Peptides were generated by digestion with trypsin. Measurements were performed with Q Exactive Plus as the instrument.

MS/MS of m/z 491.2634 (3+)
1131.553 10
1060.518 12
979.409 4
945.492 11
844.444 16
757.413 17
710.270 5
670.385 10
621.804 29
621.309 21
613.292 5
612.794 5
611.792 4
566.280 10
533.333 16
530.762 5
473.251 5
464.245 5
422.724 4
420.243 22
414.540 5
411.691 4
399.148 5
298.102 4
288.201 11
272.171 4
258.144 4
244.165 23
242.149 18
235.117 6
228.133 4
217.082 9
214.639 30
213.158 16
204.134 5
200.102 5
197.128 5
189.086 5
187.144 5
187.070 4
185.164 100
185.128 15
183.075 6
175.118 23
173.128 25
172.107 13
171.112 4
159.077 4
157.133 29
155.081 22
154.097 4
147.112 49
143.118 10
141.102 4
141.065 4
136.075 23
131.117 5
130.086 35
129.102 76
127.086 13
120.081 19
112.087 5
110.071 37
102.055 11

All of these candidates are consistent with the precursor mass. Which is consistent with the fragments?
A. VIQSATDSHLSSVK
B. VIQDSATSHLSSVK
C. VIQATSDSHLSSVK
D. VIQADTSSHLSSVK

Select D (VIQADTSSHLSSVK).

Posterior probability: 99%
Fragment matches: a2 at 185.164, y1-H2O at 129.102, y1 at 147.112, immonium H at 110.071, y1-NH3 at 130.086, y12-NH3²⁺ at 621.804, y4 at 420.243, y12-H2O²⁺ at 621.309, internal-IQ at 242.149, y7 at 757.413, b2 at 213.158, y8 at 844.444, internal-QA-CO at 172.107, y10 at 1060.518, y9 at 945.492, y6 at 670.385, y11 at 1131.553, y11²⁺ at 566.280, internal-DT at 217.082, y9-H2O²⁺ at 464.245, y9²⁺ at 473.251, y10²⁺ at 530.762, internal-QA at 200.102, internal-TS at 189.086, y8²⁺ at 422.724, internal-AD at 187.070